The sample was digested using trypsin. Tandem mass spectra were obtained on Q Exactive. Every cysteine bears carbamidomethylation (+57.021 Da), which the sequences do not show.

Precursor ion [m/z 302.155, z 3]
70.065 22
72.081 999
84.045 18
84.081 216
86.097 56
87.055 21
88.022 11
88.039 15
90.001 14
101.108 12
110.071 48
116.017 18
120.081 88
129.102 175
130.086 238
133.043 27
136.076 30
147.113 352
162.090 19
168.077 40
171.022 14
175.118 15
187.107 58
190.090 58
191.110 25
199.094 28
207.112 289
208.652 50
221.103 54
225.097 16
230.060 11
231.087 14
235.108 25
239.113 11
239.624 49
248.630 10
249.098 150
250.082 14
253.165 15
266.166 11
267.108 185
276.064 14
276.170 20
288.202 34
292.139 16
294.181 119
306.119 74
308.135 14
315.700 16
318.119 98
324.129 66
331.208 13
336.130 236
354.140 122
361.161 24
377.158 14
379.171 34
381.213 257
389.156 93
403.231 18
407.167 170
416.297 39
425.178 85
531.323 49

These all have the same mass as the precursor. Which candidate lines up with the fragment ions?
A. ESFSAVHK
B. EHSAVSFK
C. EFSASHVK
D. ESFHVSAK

Answer: B, EHSAVSFK. Matched b and y ions: 1 for A, 7 for B, 1 for C and 1 for D.

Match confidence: 99%
Annotated peaks: 72.081: Imm-V, 84.045: Imm-E-H2O, 84.081: Imm-K-NH3, 101.108: Imm-K, 110.071: Imm-H, 120.081: Imm-F, 129.102: y1-H2O, 130.086: y1-NH3, 147.113: y1, 187.107: internal VS, 191.110: y3^2+, 207.112: internal SF-CO, 225.097: internal HS, 235.108: internal SF, 239.113: a2, 249.098: b2-H2O, 267.108: b2, 276.170: y2-H2O, 294.181: y2, 336.130: b3-H2O, 354.140: b3, 381.213: y3, 407.167: b4-H2O, 425.178: b4